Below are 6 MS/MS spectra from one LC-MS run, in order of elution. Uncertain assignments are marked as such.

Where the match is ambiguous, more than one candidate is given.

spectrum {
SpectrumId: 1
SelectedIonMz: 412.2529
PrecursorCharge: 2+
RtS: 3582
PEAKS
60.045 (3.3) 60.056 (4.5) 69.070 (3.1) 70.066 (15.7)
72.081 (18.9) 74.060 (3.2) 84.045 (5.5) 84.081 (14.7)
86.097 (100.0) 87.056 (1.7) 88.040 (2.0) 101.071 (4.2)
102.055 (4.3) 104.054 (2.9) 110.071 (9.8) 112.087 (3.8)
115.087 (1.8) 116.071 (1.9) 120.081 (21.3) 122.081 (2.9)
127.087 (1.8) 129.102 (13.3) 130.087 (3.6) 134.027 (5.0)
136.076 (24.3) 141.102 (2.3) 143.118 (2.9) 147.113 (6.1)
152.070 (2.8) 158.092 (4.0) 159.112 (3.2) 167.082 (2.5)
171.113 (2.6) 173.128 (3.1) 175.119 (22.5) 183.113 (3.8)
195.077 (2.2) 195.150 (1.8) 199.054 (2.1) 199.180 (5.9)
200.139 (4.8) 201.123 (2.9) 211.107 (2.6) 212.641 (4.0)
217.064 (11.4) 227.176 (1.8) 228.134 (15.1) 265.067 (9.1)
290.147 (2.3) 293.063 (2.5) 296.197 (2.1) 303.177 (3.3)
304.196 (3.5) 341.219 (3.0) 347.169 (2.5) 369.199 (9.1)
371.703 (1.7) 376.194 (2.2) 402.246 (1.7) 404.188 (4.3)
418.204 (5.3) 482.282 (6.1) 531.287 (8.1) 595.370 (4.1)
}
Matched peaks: 175.12 (y1); 369.20 (y3); 482.28 (y4); 595.37 (y5); 228.13 (b2); 341.22 (b3); 158.09 (y1-NH3); 211.11 (b2-NH3); 200.14 (a2); 86.10 (L/I immonium); 87.06 (N immonium); 110.07 (H immonium); 112.09 (R-NH3 immonium)
What it could be:
#1 INLIGHR via the M+1 peak (prob. 85%)
PTMs: none
Residues whose order the peaks leave open: I1-N2, G5-H6

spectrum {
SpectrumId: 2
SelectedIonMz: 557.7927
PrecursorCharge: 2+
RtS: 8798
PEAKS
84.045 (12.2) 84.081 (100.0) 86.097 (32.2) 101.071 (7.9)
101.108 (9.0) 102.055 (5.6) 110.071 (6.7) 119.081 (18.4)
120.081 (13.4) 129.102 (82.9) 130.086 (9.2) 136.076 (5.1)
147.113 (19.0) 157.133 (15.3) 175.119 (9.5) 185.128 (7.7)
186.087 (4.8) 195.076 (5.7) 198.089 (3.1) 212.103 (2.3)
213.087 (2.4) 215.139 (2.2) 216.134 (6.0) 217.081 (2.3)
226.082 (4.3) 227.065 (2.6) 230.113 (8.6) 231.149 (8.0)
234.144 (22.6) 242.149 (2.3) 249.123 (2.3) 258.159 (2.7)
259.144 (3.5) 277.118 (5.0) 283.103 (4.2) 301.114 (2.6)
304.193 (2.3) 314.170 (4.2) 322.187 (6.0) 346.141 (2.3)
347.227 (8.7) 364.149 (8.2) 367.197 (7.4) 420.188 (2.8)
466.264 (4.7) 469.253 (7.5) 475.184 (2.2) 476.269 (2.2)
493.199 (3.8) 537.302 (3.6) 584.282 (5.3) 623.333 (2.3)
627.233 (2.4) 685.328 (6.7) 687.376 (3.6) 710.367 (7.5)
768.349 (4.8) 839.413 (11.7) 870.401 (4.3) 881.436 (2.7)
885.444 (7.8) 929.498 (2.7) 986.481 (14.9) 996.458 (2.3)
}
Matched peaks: 147.11 (y1); 234.14 (y2); 347.23 (y3); 476.27 (y4); 623.33 (y5); 710.37 (y6); 839.41 (y7); 986.48 (y8); 768.35 (b6); 881.44 (b7); 129.10 (y1-H2O); 130.09 (y1-NH3); 216.13 (y2-H2O); 258.16 (b2-H2O); 259.14 (b2-NH3); 101.11 (a1); 346.14 (FES-H2O internal); 364.15 (FES internal); 84.05 (E-H2O immonium); 84.08 (K-NH3 immonium); 86.10 (L/I immonium); 102.06 (E immonium); 120.08 (F immonium)
What it could be:
#1 KFESFEISK (prob. 99%)
PTMs: none
Mass error: +0.2 ppm
Termini: one end was not made by the enzyme
Residues whose order the peaks leave open: none

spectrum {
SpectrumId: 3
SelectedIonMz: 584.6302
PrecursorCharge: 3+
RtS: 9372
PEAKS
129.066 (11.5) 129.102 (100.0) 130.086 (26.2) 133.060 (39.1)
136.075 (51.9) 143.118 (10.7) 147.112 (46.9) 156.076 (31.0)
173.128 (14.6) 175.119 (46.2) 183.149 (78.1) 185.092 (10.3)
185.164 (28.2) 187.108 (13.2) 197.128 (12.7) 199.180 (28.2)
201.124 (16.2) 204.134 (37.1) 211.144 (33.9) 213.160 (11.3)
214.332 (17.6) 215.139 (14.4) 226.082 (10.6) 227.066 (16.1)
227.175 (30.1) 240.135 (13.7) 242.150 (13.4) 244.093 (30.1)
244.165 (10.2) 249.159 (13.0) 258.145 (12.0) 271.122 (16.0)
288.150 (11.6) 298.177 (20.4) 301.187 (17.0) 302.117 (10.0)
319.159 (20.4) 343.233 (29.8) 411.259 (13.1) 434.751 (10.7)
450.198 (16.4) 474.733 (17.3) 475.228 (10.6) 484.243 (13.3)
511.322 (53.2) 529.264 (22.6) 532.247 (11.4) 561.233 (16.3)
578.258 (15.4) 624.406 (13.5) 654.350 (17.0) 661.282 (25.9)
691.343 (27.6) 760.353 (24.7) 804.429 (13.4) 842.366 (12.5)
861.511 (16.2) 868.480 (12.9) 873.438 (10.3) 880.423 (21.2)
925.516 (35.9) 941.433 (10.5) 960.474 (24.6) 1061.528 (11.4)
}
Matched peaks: 175.12 (y1); 474.73 (y7 2+); 129.07 (b2); 242.15 (b3); 691.34 (b7); 804.43 (b8); 288.15 (y2-H2O)
What it could be:
#1 GALVEAQLREEDLMR + a sodium ion in place of a proton (+21.982 Da) (site open) (prob. 20%)
#2 QFQQTAYRIDQQPK via the M+1 peak (prob. 5%)
The evidence is split between these peptides.

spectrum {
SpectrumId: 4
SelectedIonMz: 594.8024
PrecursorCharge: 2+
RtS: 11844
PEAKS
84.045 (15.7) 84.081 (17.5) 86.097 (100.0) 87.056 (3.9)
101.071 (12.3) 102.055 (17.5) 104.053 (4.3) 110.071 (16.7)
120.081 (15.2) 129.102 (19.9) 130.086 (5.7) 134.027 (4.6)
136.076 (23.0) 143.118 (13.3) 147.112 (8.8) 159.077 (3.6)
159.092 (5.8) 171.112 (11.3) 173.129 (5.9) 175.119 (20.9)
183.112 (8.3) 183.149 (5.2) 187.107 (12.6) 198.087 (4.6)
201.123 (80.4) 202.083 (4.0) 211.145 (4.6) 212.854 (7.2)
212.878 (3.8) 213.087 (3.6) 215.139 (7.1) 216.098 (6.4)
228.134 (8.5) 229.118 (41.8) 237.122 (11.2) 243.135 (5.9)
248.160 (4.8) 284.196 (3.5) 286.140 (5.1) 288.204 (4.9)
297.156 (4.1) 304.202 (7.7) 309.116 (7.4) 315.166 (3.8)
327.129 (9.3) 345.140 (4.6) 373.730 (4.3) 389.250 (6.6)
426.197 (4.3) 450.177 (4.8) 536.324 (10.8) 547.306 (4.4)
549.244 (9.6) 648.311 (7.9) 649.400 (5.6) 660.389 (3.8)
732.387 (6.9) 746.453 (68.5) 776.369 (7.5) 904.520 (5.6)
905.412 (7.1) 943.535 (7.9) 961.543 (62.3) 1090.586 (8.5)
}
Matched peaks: 175.12 (y1); 450.18 (y3); 549.24 (y4); 648.31 (y5); 776.37 (y6); 905.41 (y7); 171.11 (b2); 284.20 (b3); 143.12 (a2); 84.05 (E-H2O immonium); 86.10 (L/I immonium); 87.06 (N immonium); 101.07 (Q immonium); 102.06 (E immonium)
What it could be:
#1 GILEQVVNC[+58.0055]R (prob. 85%)
PTMs: carboxymethylation on C9
Mass error: -5.6 ppm
Termini: one end was not made by the enzyme
Residues whose order the peaks leave open: G1-I2, N8-C9

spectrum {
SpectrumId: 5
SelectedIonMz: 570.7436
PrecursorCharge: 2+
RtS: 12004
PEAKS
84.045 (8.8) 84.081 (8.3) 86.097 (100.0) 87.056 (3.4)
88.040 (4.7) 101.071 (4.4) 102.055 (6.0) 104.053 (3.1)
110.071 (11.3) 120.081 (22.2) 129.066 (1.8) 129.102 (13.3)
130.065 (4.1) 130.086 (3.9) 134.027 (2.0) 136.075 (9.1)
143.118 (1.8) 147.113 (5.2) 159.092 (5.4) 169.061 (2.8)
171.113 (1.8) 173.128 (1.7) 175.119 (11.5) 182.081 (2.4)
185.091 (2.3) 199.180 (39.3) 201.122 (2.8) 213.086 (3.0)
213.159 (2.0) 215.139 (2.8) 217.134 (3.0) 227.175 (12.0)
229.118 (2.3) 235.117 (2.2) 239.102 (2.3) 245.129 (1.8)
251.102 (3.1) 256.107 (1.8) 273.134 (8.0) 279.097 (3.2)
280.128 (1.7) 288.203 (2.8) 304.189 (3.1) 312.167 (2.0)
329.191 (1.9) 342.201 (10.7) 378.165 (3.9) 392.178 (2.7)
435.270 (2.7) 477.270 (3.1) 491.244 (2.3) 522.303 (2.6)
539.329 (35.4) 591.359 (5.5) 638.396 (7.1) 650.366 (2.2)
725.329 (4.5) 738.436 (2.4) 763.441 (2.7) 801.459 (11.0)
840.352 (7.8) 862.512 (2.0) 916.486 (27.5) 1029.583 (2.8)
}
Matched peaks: 175.12 (y1); 288.20 (y2); 435.27 (y3); 725.33 (y5); 840.35 (y6); 87.06 (a1); 273.13 (a2); 84.05 (E-H2O immonium); 86.10 (L/I immonium); 88.04 (D immonium); 102.06 (E immonium); 120.08 (F immonium); 159.09 (W immonium)
What it could be:
#1 NWDC[+58.0055]EFIR (prob. 60%)

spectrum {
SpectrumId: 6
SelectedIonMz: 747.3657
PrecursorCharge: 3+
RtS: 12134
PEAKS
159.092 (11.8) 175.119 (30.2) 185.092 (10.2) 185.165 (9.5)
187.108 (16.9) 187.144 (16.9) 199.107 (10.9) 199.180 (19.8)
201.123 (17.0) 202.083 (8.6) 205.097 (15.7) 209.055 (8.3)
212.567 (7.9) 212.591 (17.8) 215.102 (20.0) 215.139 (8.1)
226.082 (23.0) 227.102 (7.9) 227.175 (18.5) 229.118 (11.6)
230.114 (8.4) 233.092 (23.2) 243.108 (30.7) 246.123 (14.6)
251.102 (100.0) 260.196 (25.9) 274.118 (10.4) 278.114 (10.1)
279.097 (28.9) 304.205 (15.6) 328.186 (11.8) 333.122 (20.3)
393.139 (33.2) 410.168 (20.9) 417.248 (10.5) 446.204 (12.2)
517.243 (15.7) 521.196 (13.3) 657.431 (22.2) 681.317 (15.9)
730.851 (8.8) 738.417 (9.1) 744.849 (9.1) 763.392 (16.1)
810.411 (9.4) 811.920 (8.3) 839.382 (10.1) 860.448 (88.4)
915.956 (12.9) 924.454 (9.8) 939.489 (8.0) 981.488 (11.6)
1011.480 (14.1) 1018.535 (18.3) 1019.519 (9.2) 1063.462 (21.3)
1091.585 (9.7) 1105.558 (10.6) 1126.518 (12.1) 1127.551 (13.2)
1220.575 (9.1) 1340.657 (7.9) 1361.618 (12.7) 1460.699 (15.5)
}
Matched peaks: 260.20 (y2); 657.43 (y6); 811.92 (y14 2+); 860.45 (y15 2+); 981.49 (y17 2+); 279.10 (b2); 393.14 (b3); 521.20 (b4); 915.96 (y16-NH3 2+); 251.10 (a2)
What it could be:
#1 N[+0.9840]YNQPSEVTDRYDLGQVIK (prob. 80%)
#2 NYN[+0.9840]QPSEVTDRYDLGQVIK (prob. 5%)
The site of the modification is ambiguous.

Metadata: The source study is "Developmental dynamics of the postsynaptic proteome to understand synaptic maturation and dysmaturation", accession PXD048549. Species listed for the study: Callithrix jacchus and Mus musculus. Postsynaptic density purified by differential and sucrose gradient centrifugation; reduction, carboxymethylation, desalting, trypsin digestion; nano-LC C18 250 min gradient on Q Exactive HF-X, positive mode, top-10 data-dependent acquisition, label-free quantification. The sample: health: normal; time: adult; extract: postsynaptic density fraction. The protease here was trypsin. Instrument: Q Exactive HF-X; fragmentation: HCD.